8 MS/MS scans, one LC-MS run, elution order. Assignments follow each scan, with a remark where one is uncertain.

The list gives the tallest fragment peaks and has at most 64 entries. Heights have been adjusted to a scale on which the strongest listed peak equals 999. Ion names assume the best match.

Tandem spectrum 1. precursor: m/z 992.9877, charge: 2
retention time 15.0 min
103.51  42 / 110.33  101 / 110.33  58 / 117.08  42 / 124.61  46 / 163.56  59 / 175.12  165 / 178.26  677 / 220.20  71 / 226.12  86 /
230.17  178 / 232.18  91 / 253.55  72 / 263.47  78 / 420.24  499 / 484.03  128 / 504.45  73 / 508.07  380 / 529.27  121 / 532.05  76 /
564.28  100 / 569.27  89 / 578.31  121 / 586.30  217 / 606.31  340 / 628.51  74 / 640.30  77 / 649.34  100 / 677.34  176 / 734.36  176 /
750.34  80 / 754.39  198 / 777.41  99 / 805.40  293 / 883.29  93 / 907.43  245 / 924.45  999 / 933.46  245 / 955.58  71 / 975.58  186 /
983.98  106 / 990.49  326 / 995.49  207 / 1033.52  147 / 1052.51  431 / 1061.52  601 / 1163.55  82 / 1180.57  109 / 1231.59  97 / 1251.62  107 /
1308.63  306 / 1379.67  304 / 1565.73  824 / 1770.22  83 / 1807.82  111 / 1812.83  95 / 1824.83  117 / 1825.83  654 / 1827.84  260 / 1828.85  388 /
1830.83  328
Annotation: 175.12 is y1 | 226.12 is internal-GPA | 420.24 is b1 | 529.27 is y5 | 569.27 is y6-NH3 | 578.31 is a3 | 586.30 is y6 | 606.31 is b3 | 640.30 is y7-NH3 | 649.34 is a4 | 677.34 is b4 | 734.36 is b5 | 754.39 is y8 | 777.41 is a6 | 805.40 is b6 | 907.43 is y10-NH3 | 924.45 is y10 | 933.46 is b7 | 983.98 is prec-H2O^2 | 990.49 is b8 | 995.49 is y11 | 1033.52 is a9 | 1052.51 is y12 | 1061.52 is b9 | 1163.55 is y13-NH3 | 1180.57 is y13 | 1231.59 is b11 | 1251.62 is y14 | 1308.63 is y15 | 1379.67 is y16 | 1565.73 is y18
Possible peptides:
#1 [TMTpro]-DGEAGAQGAP[Oxidation]GPAGPAGER: 75%
#2 another sequence or form: 25%
Measured neutral mass: 1983.961 Da

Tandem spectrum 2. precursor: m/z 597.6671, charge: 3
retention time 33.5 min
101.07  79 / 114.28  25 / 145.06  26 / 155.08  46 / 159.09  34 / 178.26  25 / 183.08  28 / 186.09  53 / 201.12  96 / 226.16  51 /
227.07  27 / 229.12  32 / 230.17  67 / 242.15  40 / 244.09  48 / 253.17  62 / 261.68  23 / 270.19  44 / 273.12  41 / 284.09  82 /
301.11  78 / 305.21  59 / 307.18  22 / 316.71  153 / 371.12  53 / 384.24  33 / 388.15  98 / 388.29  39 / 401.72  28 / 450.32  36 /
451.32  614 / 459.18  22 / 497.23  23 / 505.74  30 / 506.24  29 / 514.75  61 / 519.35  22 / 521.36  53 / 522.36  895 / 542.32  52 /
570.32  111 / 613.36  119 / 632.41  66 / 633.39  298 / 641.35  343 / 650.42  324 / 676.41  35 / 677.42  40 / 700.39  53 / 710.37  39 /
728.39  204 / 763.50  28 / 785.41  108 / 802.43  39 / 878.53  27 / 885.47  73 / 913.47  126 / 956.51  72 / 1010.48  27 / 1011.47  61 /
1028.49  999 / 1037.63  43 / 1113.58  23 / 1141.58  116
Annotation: 101.07 is immonium Q | 145.06 is internal-SG | 159.09 is immonium W | 186.09 is internal-GQ | 201.12 is internal-DL-CO | 226.16 is y1^2 | 229.12 is internal-DL | 242.15 is internal-LQ | 244.09 is internal-QD | 253.17 is b2-NH3 | 261.68 is y2^2 | 270.19 is b2 | 273.12 is internal-SGQ | 301.11 is internal-GQD | 305.21 is cleaved tag | 384.24 is b3 | 388.15 is internal-SGQD | 451.32 is y1 | 505.74 is b9-H2O^2 | 506.24 is b9-NH3^2 | 514.75 is b9^2 | 522.36 is y2 | 542.32 is a4 | 570.32 is b4 | 613.36 is a5 | 632.41 is y3-H2O | 633.39 is y3-NH3 | 641.35 is b5 | 650.42 is y3 | 700.39 is a6 | 710.37 is b6-H2O | 728.39 is b6 | 763.50 is y4 | 785.41 is b7 | 878.53 is y5 | 885.47 is a8 | 913.47 is b8 | 1010.48 is b9-H2O | 1011.47 is b9-NH3 | 1028.49 is b9 | 1113.58 is a10 | 1141.58 is b10
Possible peptides:
#1 LRNWASGQDLQAK[TMTpro]: 99%
Modifications: a TMTpro tag on K13
Matched intensity: 85%
Measured neutral mass: 1789.979 Da

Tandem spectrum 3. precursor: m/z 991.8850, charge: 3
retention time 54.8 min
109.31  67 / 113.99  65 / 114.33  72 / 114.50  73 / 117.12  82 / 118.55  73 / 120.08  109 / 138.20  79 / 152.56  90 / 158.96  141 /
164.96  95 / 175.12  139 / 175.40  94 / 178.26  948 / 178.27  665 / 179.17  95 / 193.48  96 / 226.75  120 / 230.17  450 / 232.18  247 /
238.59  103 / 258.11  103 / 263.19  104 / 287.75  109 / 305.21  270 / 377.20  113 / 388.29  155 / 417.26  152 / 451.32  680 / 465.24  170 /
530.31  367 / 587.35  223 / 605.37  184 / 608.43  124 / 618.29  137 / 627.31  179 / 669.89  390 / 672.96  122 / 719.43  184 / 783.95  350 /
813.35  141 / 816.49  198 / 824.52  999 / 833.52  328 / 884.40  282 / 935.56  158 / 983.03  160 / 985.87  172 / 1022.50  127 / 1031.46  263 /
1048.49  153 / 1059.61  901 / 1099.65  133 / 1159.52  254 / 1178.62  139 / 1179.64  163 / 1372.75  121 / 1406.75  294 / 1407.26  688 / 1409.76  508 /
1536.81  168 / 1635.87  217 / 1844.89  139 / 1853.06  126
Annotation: 120.08 is immonium F | 305.21 is cleaved tag | 417.26 is y4^2 | 451.32 is y1 | 465.24 is b1 | 530.31 is y6^2 | 605.37 is b5^2 | 669.89 is b6^2 | 719.43 is b7^2 | 783.95 is b8^2 | 816.49 is y4-NH3 | 833.52 is y4 | 985.87 is prec-NH3^3 | 1059.61 is y6 | 1406.75 is y9
Possible peptides:
#1 [TMTpro]-C[Carbamidomethyl]K[TMTpro]VNVEVEFAEPEPERK[TMTpro] picked at isotope +1: 99%
Modifications: a TMTpro tag on the N-terminus, carbamidomethylation on C1, a TMTpro tag on K2 and a TMTpro tag on K17
Matched intensity: 32%
Measured neutral mass: 2972.633 Da (M+1 peak)

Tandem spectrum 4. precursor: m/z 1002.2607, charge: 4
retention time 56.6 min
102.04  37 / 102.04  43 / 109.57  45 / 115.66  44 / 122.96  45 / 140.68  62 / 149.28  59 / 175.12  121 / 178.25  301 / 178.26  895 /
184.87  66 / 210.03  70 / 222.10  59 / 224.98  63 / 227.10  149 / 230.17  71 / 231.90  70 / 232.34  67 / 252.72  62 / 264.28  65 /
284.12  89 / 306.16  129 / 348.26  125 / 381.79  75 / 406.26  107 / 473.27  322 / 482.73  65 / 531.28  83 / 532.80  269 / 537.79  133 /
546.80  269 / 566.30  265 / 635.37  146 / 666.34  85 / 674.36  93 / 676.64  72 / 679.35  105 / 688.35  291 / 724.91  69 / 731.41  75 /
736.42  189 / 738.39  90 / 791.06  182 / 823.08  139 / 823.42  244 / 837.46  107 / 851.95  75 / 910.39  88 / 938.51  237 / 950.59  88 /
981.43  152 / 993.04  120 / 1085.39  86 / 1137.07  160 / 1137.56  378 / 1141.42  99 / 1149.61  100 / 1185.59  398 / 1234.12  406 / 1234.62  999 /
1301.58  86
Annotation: 175.12 is y1 | 284.12 is internal-GPE | 306.16 is y2 | 406.26 is b1 | 635.37 is b3 | 736.42 is b4 | 823.08 is y19^3 | 823.42 is y19^3 M+1 | 837.46 is b5 | 910.39 is y8 | 981.43 is y9 | 1137.07 is y17^2 | 1149.61 is b9-CH4SO | 1185.59 is y18^2 | 1234.12 is y19^2 | 1234.62 is y19^2 M+1
Possible peptides:
#1 [TMTpro]-TQTTTM[Oxidation]ATGPEVPPPWK[TMTpro]QEGYVASSTEAEMR picked at isotope +1: 85%
#2 another sequence or form: 15%
Modifications: a TMTpro tag on the N-terminus, oxidation on M6 and a TMTpro tag on K17
Matched intensity: 37%
Measured neutral mass: 4005.014 Da (M+1 peak)

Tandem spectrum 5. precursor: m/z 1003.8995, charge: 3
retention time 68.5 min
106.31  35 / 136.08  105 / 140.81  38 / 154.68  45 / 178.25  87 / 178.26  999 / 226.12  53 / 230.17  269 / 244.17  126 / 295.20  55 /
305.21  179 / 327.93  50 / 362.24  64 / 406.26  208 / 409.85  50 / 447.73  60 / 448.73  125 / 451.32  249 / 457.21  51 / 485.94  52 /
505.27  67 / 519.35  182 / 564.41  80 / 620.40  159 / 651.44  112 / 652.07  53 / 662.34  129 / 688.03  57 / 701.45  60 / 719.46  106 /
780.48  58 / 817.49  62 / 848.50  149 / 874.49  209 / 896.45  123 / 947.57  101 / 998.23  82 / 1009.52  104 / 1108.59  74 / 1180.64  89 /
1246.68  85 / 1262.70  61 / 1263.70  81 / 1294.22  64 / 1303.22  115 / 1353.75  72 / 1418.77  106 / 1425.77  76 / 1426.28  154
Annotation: 305.21 is cleaved tag | 406.26 is b1 | 451.32 is y1 | 519.35 is b2 | 564.41 is y2 | 620.40 is b3 | 651.44 is y3 | 701.45 is b4-H2O | 719.46 is b4 | 780.48 is y4 | 848.50 is b5 | 947.57 is b6
Possible peptides:
#1 [TMTpro]-TLTVEVSVETIRNPQQEESLK[TMTpro] picked at isotope +1: 95%
Modifications: a TMTpro tag on the N-terminus and a TMTpro tag on K21
Matched intensity: 28%
Measured neutral mass: 3008.677 Da (M+1 peak)

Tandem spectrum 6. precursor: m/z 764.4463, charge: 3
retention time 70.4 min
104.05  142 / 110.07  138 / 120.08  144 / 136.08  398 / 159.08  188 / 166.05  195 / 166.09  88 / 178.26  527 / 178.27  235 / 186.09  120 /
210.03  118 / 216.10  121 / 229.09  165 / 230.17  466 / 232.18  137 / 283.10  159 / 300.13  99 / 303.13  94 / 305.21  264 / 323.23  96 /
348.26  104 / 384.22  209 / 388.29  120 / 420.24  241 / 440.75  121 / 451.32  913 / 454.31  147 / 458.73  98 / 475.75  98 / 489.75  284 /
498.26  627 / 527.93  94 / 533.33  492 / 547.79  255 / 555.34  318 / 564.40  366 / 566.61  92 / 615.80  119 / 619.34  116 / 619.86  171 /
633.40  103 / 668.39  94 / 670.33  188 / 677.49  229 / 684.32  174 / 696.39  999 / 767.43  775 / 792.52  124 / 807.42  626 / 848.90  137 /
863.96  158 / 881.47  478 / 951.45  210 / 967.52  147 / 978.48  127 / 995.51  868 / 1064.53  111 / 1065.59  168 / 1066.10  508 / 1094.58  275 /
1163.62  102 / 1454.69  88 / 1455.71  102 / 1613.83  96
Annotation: 104.05 is immonium M | 305.21 is cleaved tag | 451.32 is y1 | 454.31 is b3^2 | 555.34 is b5^2 | 564.40 is y2 | 619.86 is b6^2 | 677.49 is y3 | 792.52 is y4 | 807.42 is b9^2 | 863.96 is b10^2 | 1613.83 is b9
Possible peptides:
#1 [TMTpro]-GK[TMTpro]ISDEMEDIIK[TMTpro] picked at isotope +1: 99%
Modifications: a TMTpro tag on the N-terminus, a TMTpro tag on K2 and a TMTpro tag on K12
Matched intensity: 23%
Measured neutral mass: 2290.317 Da (M+1 peak)

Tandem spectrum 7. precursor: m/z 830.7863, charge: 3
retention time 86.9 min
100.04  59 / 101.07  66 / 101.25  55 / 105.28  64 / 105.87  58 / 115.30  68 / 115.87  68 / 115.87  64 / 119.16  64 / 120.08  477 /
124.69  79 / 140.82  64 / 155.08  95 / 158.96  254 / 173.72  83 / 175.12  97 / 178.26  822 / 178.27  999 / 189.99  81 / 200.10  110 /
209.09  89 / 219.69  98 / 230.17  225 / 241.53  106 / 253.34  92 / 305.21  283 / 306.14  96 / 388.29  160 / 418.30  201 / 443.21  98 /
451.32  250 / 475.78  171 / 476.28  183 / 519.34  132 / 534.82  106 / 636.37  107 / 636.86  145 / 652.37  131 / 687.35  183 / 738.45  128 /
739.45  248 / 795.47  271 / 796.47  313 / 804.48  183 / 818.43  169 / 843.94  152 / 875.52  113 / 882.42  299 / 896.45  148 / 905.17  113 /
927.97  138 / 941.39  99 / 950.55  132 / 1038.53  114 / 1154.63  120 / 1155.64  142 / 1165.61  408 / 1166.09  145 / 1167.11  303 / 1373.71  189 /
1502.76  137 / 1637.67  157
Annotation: 101.07 is immonium Q | 120.08 is immonium F | 305.21 is cleaved tag | 418.30 is b1 | 443.21 is y5-NH3^2 | 451.32 is y1 | 519.34 is b2 | 687.35 is y9^2 | 804.48 is b5 | 843.94 is y12^2 | 875.52 is b6 | 927.97 is y14-H2O^2 | 1373.71 is y9 | 1502.76 is y10
Possible peptides:
#1 [TMTpro]-LTVADALEPVQFEDGQK[TMTpro] + a sodium ion in place of a proton (+21.982 Da) (site open): 40%
#2 another sequence or form: 60%
Measured neutral mass: 2489.337 Da

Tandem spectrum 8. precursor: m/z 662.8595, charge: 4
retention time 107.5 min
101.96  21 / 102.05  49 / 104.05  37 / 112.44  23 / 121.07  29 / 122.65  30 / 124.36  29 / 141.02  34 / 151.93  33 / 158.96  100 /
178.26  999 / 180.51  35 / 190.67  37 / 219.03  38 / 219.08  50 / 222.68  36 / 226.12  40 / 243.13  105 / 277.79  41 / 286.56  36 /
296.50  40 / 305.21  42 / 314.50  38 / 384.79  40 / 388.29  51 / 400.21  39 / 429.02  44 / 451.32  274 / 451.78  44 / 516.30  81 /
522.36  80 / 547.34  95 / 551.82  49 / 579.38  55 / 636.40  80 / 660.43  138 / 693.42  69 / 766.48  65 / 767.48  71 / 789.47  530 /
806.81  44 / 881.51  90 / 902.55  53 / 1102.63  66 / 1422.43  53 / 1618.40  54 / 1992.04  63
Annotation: 102.05 is immonium E | 104.05 is immonium M | 305.21 is cleaved tag | 451.32 is y1 | 522.36 is y2 | 547.34 is b2 | 636.40 is y3 | 660.43 is b3 | 693.42 is y4 | 789.47 is b4 | 881.51 is y6 | 902.55 is b5 | 1102.63 is b7
Possible peptides:
#1 [TMTpro]-ELLELEAM[Oxidation]SMAVESTGNAK[TMTpro] picked at isotope +1: 45%
#2 [TMTpro]-ELLELEAMSM[Oxidation]AVESTGNAK[TMTpro] picked at isotope +1: 45%
The peaks do not settle the modification site.
Measured neutral mass: 2647.409 Da (M+1 peak)

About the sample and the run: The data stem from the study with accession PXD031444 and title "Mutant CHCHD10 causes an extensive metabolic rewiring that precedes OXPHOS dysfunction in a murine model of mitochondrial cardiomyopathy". The sample was prepared from Mus musculus. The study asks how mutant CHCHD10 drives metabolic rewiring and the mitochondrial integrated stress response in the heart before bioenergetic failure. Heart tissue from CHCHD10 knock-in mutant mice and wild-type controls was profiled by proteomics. The sample: material: heart. The proteins had been digested by trypsin. MS instrument: Orbitrap Fusion Lumos | fragmentation: HCD.